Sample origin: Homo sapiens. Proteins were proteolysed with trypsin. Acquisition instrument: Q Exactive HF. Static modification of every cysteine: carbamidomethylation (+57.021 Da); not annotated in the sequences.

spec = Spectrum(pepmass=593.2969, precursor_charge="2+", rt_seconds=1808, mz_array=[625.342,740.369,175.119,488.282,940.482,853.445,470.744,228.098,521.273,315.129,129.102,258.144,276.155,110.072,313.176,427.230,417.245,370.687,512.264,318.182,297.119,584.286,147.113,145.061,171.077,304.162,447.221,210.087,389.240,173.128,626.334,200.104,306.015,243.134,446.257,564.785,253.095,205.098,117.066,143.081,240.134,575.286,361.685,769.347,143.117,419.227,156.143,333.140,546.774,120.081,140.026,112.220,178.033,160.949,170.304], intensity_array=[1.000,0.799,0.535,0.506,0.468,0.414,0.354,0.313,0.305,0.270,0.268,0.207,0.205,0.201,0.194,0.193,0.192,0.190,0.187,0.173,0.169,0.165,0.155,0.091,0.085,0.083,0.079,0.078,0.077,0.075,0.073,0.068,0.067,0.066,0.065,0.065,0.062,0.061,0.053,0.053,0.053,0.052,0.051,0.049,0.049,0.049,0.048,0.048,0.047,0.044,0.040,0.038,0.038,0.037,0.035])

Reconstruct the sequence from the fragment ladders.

The 2+ precursor at m/z 593.2969 corresponds to a neutral mass of 1184.579 Da.

Starting from water plus a proton (19.018), the y series reads from the C-terminus:
y1 175.119: +156.101 = R
y2 304.162: +129.043 = E
y3 417.245: +113.083 = L/I
y4 488.282: +71.037 = A
y5 625.342: +137.060 = H
y6 740.369: +115.027 = D
y7 853.445: +113.076 = L/I
y8 940.482: +87.037 = S
Going from the last y ion to the whole peptide (MH+): 245.10 = an open gap

b ions in order from the N-terminus, measured from a proton (1.007):
b2 145.061: +144.054 = a gap consistent with G + S
b4 333.140: +188.079 = a gap consistent with G + M, or S + T
b ion 769.347: +436.207 = an open gap
Delta (MH+ - H2O - last b): 398.23 = an open gap

From b 145.061, y 940.482 and the neutral mass: 101.05 = T

Result: (144.054 Da)TSLDHALER, incomplete where a mass is shown. L stands for leucine or isoleucine, which have the same mass.

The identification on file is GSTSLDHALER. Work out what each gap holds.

144.054 = GS (calculated 144.053)
Peptide mass: 1184.579 Da (calculated).

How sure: high
Labelled peaks: 110.072: immonium H, 117.066: a(2), 145.061: b(2), 175.119: y(1), 228.098: b(3)-H2O, 243.134: int LE, 253.095: int DH, 304.162: y(2), 313.176: y(5)(2+), 315.129: b(4)-H2O, 333.140: b(4), 361.685: y(6)-H2O(2+), 370.687: y(6)(2+), 417.245: y(3), 427.230: y(7)(2+), 470.744: y(8)(2+), 488.282: y(4), 512.264: y(9)-H2O(2+), 521.273: y(9)(2+), 564.785: y(10)(2+), 584.286: parent-H2O(2+), 625.342: y(5), 740.369: y(6), 769.347: b(8), 853.445: y(7), 940.482: y(8)